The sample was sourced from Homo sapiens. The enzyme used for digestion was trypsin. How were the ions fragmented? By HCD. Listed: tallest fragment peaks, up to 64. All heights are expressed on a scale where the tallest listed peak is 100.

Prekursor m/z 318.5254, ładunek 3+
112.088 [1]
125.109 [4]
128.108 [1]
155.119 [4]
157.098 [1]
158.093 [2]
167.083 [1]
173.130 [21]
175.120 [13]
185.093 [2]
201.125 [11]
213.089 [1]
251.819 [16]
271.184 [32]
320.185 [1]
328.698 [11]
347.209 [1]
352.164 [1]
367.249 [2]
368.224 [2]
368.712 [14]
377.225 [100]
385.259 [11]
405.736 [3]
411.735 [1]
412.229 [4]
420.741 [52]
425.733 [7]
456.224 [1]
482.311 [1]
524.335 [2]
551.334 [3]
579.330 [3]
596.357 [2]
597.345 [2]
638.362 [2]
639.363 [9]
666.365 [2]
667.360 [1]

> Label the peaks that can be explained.
| m/z | ion |
|---|---|
| 175.12 | y1 |
| 385.26 | y3 |
| 271.18 | y4++ |
| 328.70 | y5++ |
| 377.23 | y6++ |
| 251.82 | y6+++ |
| 420.74 | y7++ |
| 201.13 | b2 |
| 666.37 | b6 |
| 158.09 | y1-NH3 |
| 367.25 | y3-H2O |
| 524.34 | y4-NH3 |
| 639.36 | y5-NH3 |
| 320.19 | y5-NH3++ |
| 368.22 | y6-H2O++ |
| 368.71 | y6-NH3++ |
| 411.74 | y7-H2O++ |
| 412.23 | y7-NH3++ |
| 173.13 | a2 |
| 157.10 | internal-SP-CO |
| 167.08 | internal-SP-H2O |
| 185.09 | internal-SP |
| 213.09 | internal-PD |
| 456.22 | internal-SPDR |
| 579.33 | internal-PDRPI |
| 112.09 | Imm-R-NH3 |

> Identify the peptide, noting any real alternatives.
- LSPDRPIR (99%)